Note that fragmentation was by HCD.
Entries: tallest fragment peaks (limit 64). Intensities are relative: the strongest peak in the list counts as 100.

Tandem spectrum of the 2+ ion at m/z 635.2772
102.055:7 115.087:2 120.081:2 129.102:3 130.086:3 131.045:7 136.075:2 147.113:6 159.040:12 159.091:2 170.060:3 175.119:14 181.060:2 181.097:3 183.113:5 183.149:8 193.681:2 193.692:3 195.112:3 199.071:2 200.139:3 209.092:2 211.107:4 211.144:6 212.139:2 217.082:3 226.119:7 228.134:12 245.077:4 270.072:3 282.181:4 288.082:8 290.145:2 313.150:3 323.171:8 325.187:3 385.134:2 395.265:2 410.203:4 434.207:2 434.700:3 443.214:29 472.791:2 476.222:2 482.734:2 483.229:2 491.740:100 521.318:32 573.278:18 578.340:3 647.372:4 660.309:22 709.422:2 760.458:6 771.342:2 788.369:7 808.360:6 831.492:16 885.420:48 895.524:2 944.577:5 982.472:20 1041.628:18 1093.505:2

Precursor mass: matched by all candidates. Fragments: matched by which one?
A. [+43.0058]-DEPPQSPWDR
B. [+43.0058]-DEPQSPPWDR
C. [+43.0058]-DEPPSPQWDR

A fits best. Matching b and y ions: 13 for A, 11 for B and 11 for C.

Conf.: confident
Peak assignments:
ion	m/z
y8(2+)	491.740
y7	885.420
y7(2+)	443.214
y5	660.309
y8	982.472
y4	573.278
y1	175.119
b1	159.040
b2	288.082
internal PPQ	323.171
y6	788.369
internal PQ	226.119
a1	131.045
imm(E)	102.055
internal PPQS	410.203
b2-H2O	270.072
y7-NH3(2+)	434.700
internal PQS	313.150
internal PP	195.112
b3	385.134
imm(W)	159.091
y6-NH3	771.342
y3	476.222
y7-H2O(2+)	434.207
y8-NH3(2+)	483.229
y8-H2O(2+)	482.734
y9-H2O	1093.505
y2	290.145